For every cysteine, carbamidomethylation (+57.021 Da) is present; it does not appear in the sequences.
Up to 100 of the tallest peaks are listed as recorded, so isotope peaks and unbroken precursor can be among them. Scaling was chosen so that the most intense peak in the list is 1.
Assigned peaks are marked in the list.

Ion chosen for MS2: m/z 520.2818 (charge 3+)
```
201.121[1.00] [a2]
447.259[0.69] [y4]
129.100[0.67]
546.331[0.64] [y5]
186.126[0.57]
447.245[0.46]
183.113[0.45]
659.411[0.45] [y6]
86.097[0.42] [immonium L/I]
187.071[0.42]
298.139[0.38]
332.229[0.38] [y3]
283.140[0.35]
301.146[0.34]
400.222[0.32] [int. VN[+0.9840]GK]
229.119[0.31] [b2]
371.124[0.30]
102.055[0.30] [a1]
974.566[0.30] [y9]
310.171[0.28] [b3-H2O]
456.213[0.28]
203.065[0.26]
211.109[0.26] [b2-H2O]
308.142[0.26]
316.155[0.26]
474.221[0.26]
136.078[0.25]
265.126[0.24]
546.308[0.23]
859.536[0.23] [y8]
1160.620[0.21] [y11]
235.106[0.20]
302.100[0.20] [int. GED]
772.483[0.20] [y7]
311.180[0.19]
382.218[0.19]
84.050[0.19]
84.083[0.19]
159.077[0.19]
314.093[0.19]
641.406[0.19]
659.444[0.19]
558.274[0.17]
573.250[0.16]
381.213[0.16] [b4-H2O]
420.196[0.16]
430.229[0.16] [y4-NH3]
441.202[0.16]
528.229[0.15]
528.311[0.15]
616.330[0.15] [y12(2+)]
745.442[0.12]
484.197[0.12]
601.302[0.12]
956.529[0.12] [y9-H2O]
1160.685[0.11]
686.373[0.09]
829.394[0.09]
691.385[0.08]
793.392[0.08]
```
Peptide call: EVVAGEDSLIVN[+0.9840]GKK
Certainty: almost certain
Theoretical neutral mass: 1557.8250 Da
Intensity explained: 42%
Bond coverage: 10 of 14
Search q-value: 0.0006
Source protein: Glyceraldehyde-3-phosphate dehydrogenase 2 (gapB, O34425)
Location: 57-71
Taxon: Bacillus subtilis
Observed mass: 1557.824 Da

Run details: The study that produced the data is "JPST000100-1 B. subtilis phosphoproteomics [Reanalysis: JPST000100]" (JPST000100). Sample species: Bacillus subtilis. Sample details: extract: phosphopeptide enrichment. Proteins were subjected to digestion with trypsin. Acquisition was done on TripleTOF 5600.